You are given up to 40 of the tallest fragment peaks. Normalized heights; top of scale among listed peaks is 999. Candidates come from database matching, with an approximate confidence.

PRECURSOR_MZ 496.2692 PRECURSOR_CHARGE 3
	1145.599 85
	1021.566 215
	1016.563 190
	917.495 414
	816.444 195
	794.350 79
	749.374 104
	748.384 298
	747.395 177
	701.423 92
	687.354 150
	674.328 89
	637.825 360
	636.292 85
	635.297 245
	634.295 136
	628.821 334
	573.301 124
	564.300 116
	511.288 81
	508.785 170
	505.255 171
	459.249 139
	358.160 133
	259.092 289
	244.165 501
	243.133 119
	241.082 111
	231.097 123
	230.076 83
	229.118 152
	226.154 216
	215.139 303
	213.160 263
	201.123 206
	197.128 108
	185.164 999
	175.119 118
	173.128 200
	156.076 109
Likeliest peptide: LVEEVTDDKTLPK, probability 0.99
Modified residues: none
Molecular formula: C65H111N15O24
Monoisotopic mass: 1485.7926 Da
Precursor error: -4.6 ppm
Share of listed intensity explained: 74%
Bond coverage: 8 of 12
From protein: Guanosine-3',5'-bis(diphosphate) 3'-pyrophosphohydrolase MESH1 (Hddc3, G3IG19)
Residues: 85-97
Species: Cricetulus griseus
Precursor neutral mass: 1485.786 Da
Identified fragments: 244.165 = y2 | 701.423 = y6 | 816.444 = y7 | 917.495 = y8 | 459.249 = y8 2+ | 1016.563 = y9 | 508.785 = y9 2+ | 1145.599 = y10 | 573.301 = y10 2+ | 637.825 = y11 2+ | 687.354 = y12 2+ | 213.160 = b2 | 226.154 = y2-H2O | 564.300 = y10-H2O 2+ | 628.821 = y11-H2O 2+ | 185.164 = a2 | 173.128 = internal VT-CO | 197.128 = internal TL-H2O | 201.123 = internal VT | 215.139 = internal TL | 229.118 = internal VE | 231.097 = internal EE-CO | 241.082 = internal EE-H2O | 259.092 = internal EE | 358.160 = internal VEE

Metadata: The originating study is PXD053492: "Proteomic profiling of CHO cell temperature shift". The origin of the sample is Cricetulus griseus. Sample details: strain: CHO-K1 (monoclonal antibody producing); material: cells; medium: SFM-II; treatment: 37 °C (no shift). The digest was prepared with trypsin. Tandem mass spectra were obtained on Orbitrap Eclipse by means of HCD fragmentation.